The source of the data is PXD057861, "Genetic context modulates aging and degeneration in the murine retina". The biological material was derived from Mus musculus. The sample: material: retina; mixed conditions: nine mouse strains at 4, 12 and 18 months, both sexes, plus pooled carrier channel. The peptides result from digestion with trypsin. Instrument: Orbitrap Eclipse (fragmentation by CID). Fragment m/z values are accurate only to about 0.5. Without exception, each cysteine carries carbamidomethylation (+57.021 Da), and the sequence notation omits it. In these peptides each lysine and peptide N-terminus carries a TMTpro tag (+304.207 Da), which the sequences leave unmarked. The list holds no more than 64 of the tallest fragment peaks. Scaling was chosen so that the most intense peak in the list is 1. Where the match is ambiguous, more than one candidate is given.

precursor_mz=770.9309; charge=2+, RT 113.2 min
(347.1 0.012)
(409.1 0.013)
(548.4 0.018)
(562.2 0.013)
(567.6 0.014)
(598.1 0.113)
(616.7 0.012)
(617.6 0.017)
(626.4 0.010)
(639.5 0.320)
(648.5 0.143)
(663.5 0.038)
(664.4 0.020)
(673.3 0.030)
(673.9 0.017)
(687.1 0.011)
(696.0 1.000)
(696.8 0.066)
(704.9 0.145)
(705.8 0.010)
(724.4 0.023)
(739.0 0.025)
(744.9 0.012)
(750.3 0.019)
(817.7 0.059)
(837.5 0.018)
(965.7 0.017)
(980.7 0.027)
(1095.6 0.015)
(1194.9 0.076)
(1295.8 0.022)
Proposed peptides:
1) GTVAAIYDVTLN (fairly high, 90%)
Modified residues: only the fixed ones; Molecular formula: C63[13C]7H114N14[15N]2O22; Calculated mass: 1539.8469 Da; Matched intensity: 15%; Backbone bonds with an ion: 4 of 11; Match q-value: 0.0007; Protein: 1-acyl-sn-glycerol-3-phosphate acyltransferase gamma (Agpat3, Q9D517); Protein positions: 220-231; Taxon: Mus musculus; Measured neutral mass: 1539.847 Da; Order taken from the database: G1-I6, D8-V9, L11-N12
What each peak is: {"704.9": "b5 or b11^2+", "724.4": "y6", "817.7": "b6", "980.7": "b7", "1194.9": "b9", "1295.8": "b10"}